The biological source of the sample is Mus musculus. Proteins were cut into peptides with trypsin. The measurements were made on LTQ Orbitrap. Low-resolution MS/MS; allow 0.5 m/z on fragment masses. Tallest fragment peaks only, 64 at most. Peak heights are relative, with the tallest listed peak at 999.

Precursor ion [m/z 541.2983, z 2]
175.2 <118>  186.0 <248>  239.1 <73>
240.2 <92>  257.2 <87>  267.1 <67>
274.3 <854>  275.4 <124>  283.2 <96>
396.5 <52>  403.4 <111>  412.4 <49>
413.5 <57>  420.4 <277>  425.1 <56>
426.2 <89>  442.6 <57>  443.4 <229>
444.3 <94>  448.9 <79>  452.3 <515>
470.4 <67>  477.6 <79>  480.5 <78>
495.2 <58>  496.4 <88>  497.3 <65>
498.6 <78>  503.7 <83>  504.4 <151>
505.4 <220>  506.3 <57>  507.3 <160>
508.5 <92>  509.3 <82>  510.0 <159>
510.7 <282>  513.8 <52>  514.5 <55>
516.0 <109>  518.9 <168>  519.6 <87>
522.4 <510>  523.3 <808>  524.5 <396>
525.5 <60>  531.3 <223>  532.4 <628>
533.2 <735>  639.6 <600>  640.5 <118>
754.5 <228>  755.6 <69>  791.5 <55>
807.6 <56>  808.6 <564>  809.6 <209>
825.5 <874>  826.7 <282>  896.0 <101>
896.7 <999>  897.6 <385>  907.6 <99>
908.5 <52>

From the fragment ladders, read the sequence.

At charge 2+, a precursor m/z of 541.2983 gives a neutral mass of 1080.582 Da.

The y ions, taken from the C-terminus, build up from water plus a proton (19.018):
y1 175.2: +156.2 = R
y2 274.3: +99.1 = V
y3 403.4: +129.1 = E
y5 639.6: +236.2 = a gap that could be H + V
y6 754.5: +114.9 = D
y7 825.5: +71.0 = A
y8 896.7: +71.2 = A
Going from the last y ion to the whole peptide (MH+): 184.9 = K/Q with the terminal +57.02

With a proton (1.007) as the starting point, the b ladder from the N-terminus reads:
b2 257.2: +256.2 = possibly K/Q + K/Q
b? 443.4: +186.2 = a gap that could be W, or A + D, or E + G, or S + V
b? 808.6: +365.2 = a gap that this step does not resolve
b? 907.6: +99.0 = V
The gap from the last b ion to the whole peptide (MH+, less water) is 156.0, which corresponds to R

What the steps support is (cam)-(K/Q)AAD[236.2]EVR; they leave the rest open.

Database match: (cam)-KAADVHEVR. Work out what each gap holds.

VH weighs 236.127, for the gap of 236.2.
Calculated mass 1080.568 Da; observed 1080.582 Da.

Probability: 0.85
Assignments: 896.7 (y(8)); 825.5 (y(7)); 274.3 (y(2)); 533.2 (prec-NH3 2+); 532.4 (prec-H2O 2+); 639.6 (y(5)); 808.6 (b(7)); 897.6 (y(8) iso1); 826.7 (y(7) iso1); 443.4 (b(4)); 754.5 (y(6)); 809.6 (b(7) iso1); 175.2 (y(1)); 640.5 (y(5) iso1); 403.4 (y(3)); 907.6 (b(8)); 444.3 (b(4) iso1); 240.2 (b(2)-NH3); 257.2 (b(2)); 448.9 (y(8) 2+); 239.1 (b(2)-H2O); 755.6 (y(6) iso1); 413.5 (y(7) 2+); 807.6 (y(7)-H2O); 791.5 (b(7)-NH3); 908.5 (b(8) iso1)